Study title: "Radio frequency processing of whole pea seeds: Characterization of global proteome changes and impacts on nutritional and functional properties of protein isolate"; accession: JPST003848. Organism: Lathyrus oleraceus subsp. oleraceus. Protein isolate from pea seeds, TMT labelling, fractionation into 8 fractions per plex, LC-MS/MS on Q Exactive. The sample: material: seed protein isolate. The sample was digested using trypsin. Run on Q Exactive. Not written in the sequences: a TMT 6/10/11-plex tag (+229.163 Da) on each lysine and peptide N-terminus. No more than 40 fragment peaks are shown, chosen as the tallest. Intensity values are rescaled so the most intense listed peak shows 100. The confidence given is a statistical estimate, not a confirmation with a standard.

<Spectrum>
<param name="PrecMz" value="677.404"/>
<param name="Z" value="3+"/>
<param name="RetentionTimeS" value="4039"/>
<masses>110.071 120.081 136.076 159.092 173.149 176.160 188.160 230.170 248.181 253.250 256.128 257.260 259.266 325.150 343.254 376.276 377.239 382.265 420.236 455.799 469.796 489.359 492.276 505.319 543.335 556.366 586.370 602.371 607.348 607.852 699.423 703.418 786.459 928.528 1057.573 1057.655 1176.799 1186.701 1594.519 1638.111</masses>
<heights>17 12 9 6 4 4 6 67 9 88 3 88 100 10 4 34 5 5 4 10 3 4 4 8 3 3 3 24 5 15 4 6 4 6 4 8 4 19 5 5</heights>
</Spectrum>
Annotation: [(230.17, "whole tag"), (376.28, "y1+"), (602.37, "y3+"), (607.85, "b6++"), (120.08, "imm. F"), (505.32, "y2+"), (703.42, "y4+"), (377.24, "b1+"), (543.34, "b5++"), (469.80, "b4++")]
Peptide matches:
* FGKFFEITPEK - 99%
Mods: only the fixed ones; Calculated monoisotopic mass: 2029.1857 Da; Matched intensity: 29%; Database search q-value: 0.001; Measured neutral mass: 2029.190 Da